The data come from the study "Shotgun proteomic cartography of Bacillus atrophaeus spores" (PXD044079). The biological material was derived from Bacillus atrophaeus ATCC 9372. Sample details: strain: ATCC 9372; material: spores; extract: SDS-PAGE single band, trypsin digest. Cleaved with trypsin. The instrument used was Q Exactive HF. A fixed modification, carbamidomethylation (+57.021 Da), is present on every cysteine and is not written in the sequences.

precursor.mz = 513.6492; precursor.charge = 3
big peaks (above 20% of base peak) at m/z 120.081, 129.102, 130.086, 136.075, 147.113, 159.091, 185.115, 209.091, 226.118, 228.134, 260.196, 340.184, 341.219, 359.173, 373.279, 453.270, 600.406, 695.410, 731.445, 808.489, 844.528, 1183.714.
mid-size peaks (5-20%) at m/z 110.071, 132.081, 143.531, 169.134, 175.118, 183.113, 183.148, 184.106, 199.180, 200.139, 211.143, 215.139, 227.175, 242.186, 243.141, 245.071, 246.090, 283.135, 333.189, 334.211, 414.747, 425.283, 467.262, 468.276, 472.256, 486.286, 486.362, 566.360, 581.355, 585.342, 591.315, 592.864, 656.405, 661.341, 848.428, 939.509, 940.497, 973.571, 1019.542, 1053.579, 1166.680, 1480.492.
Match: LNKPLELMNIILK (99%)
Theoretical neutral mass: 1537.9266 Da
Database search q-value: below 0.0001
Source protein: Teichoic acid biosynthesis protein F (BATR1942_15750, A0ABN3ZDI9)
Location: 140-152
Organism: Bacillus atrophaeus
Fragment annotation: 129.102 = y1-H2O, 130.086 = y1-NH3, 147.113 = y1, 200.139 = a2, 228.134 = b2, 242.186 = y2-H2O, 260.196 = y2, 340.184 = internal PLE, 341.219 = internal NII, 359.173 = internal LMN, 373.279 = y3, 453.270 = internal PLEL, 472.256 = internal LMNI, 486.362 = y4, 566.360 = b5, 600.406 = y5, 656.405 = y11²⁺, 695.410 = b6, 731.445 = y6, 808.489 = b7, 844.528 = y7, 973.571 = y8, 1053.579 = b9, 1183.714 = y10